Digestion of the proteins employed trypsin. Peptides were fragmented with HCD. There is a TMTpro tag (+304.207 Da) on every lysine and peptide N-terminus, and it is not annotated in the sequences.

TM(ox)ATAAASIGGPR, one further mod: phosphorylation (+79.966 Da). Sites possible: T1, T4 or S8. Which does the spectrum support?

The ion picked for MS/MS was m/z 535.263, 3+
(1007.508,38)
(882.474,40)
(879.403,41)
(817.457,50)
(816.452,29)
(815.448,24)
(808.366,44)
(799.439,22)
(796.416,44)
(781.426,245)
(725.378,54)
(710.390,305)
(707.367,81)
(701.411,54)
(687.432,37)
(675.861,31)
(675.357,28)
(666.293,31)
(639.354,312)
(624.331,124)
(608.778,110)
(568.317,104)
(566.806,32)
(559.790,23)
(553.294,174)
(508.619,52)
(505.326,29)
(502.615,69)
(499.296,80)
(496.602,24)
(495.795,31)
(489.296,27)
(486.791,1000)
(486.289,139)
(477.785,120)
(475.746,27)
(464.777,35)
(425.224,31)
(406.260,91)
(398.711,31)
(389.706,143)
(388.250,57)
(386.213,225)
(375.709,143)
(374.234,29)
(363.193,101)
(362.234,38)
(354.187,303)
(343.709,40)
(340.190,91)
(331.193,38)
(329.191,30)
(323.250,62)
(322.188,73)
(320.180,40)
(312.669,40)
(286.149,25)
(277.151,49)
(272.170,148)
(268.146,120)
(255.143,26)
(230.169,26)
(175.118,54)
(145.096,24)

The fragment evidence, b4 at 725.378, b5 at 796.416 and y8 at 808.366, agrees with S8 but not with T4. Putting the modification on S8 matches b1 at 406.260, b2 at 553.294 and b3 at 624.331; putting it on T1 does not. The site is S8, that is, TM(ox)ATAAAS(ph)IGGPR.

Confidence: 99%
Interpreted peaks: 175.118 -> y1 | 255.143 -> y2-NH3 | 272.170 -> y2 | 320.180 -> y7-H3PO4 2+ | 329.191 -> y3 | 386.213 -> y4 | 406.260 -> b1 | 489.296 -> b2-CH4SO | 499.296 -> y5 | 553.294 -> b2 | 568.317 -> y6-H3PO4 | 624.331 -> b3 | 639.354 -> y7-H3PO4 | 666.293 -> y6 | 707.367 -> b4-H2O | 710.390 -> y8-H3PO4 | 725.378 -> b4 | 781.426 -> y9-H3PO4 | 796.416 -> b5 | 808.366 -> y8 | 879.403 -> y9 | 882.474 -> y10-H3PO4 | 1007.508 -> b8-H3PO4